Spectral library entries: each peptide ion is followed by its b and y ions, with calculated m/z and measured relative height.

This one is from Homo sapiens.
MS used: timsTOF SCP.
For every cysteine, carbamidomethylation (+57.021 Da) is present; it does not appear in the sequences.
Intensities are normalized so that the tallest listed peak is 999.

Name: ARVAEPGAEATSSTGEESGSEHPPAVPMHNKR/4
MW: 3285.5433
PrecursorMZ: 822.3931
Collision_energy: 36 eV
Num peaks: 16
376.706 822 b8++
441.242 390 y7++
527.270 512 b11++
527.294 518 b5
554.316 146 y4
642.343 487 y11++
693.336 798 b15++
752.405 402 b8
782.409 463 y6
881.448 481 b9
952.485 280 b10
979.961 999 y18++
1030.484 317 y19++
1049.567 390 y9
1053.532 445 b11
1117.516 713 y21++

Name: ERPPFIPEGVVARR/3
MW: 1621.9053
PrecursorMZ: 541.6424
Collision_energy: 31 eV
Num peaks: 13
286.151 485 b2
329.211 819 y6++
383.204 390 b3
442.259 999 y8++
498.801 869 y9++
501.326 420 y4
620.862 555 y11++
627.325 300 b5
669.388 395 y12++
740.409 450 b6
883.511 300 y8
966.504 255 b8
1122.594 340 b10

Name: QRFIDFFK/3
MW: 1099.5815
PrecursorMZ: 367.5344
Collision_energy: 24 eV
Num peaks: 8
285.167 392 b2
294.181 624 y2
432.235 370 b3
441.250 999 y3
486.769 468 y7++
545.319 277 b4
556.277 152 y4
660.346 464 b5

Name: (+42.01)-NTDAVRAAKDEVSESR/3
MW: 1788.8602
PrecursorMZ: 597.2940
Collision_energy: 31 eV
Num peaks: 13
258.108 329 b2
373.135 421 b3
391.194 390 y3
444.173 504 b4
485.259 517 b9++
546.270 596 y10++
607.294 346 b11++
673.855 294 y12++
700.344 999 b13++
709.373 552 y13++
764.866 592 b14++
770.379 701 b7
1091.533 408 y10

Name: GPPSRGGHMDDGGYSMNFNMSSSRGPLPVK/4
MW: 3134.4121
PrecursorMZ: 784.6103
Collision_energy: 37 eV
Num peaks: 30
343.234 609 y3
373.688 999 b8++
439.208 504 b9++
496.722 524 b10++
552.289 584 b6
554.235 619 b11++
582.746 470 b12++
609.310 335 b7
610.392 175 y6
611.257 145 b13++
636.840 370 y12++
692.789 420 b14++
736.305 285 b15++
746.369 270 b8
766.493 325 y7
767.396 524 y14++
801.825 779 b16++
832.916 480 y15++
853.525 470 y8
858.846 539 b17++
876.432 285 y16++
877.410 694 b9
940.557 315 y9
957.964 345 y17++
989.402 584 b19++
992.437 559 b10
1027.589 355 y10
1072.499 95 y20++
1130.012 360 y21++
1195.532 544 y22++

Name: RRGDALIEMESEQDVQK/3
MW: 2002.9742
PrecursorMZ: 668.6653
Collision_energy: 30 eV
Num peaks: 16
275.171 338 y2
278.651 741 b5++
374.240 533 y3
391.735 173 b7++
456.257 613 b8++
521.777 306 b9++
586.298 999 b10++
617.325 115 y5
746.368 377 y6
815.878 351 b14++
817.883 395 y14++
865.412 577 b15++
929.442 404 b16++
962.443 422 y8
1093.483 209 y9
1335.610 338 y11

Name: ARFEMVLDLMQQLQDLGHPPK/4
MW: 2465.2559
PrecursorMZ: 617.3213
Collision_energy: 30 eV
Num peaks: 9
341.218 636 y3
478.277 573 y4
504.257 598 b4
630.838 636 y11++
635.297 318 b5
734.365 999 b6
810.414 363 y14++
962.476 452 b8
1004.552 318 y9

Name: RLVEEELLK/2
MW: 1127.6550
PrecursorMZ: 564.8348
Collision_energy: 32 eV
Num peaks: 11
260.197 73 y2
369.261 919 b3
373.281 306 y3
502.324 598 y4
627.346 897 b5
631.366 707 y5
756.389 999 b6
859.477 277 y7
869.473 948 b7
972.561 627 y8
982.557 817 b8

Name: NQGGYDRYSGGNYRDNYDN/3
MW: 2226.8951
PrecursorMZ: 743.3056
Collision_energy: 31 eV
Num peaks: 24
243.109 634 b2
248.088 435 y2
300.130 383 b3
357.152 289 b4
521.223 63 b9++
525.194 230 y4
565.729 341 y9++
594.239 428 y10++
635.266 345 b12++
637.755 376 y11++
640.221 226 y5
716.797 63 b13++
797.337 327 y13++
852.362 317 b15++
854.851 317 y14++
909.383 310 b16++
936.383 372 y15++
954.406 129 b8
959.385 125 y7
964.893 362 y16++
990.915 247 b17++
993.404 999 y17++
1048.428 251 b18++
1057.433 63 y18++

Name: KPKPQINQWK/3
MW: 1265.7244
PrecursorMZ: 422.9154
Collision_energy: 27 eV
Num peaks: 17
226.155 507 b2
333.192 439 y2
354.250 455 b3
403.748 309 b7++
451.303 345 b4
457.248 523 y7++
461.251 507 y3
521.296 502 y8++
569.822 507 y9++
575.294 298 y4
579.361 356 b5
688.378 596 y5
692.445 173 b6
806.488 293 b7
816.436 466 y6
913.489 999 y7
1041.584 392 y8